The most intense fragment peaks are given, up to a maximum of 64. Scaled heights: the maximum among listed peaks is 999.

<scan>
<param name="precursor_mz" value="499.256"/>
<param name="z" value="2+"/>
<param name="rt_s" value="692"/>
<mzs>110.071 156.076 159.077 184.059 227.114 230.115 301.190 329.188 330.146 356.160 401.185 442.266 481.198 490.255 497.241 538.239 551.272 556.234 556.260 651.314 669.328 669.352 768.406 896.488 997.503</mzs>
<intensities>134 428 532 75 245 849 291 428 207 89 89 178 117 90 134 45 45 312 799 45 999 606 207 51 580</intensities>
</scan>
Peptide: TGAVIGSNAAH - near certain, 99%
Mods: none | Molecular formula: C41H68N14O15 | Monoisotopic mass: 996.4989 Da | Matched intensity: 67% | Backbone bonds with an ion: 6 of 10 | Termini: one end was not made by the enzyme | Order taken from the database: T1-G2, G6-A9
Annotated peaks:
110.071	H immonium
156.076	y(1)+
159.077	b(2)+
227.114	y(2)+
230.115	b(3)+
301.190	a(4)+
329.188	b(4)+
442.266	b(5)+
490.255	precursor-H2O++
538.239	y(6)-H2O+
651.314	y(7)-H2O+
669.328	y(7)+
768.406	y(8)+
997.503	precursor+

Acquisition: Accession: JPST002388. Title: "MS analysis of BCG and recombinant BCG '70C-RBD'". Digestion was done with trypsin. Source instrument: TripleTOF 5600.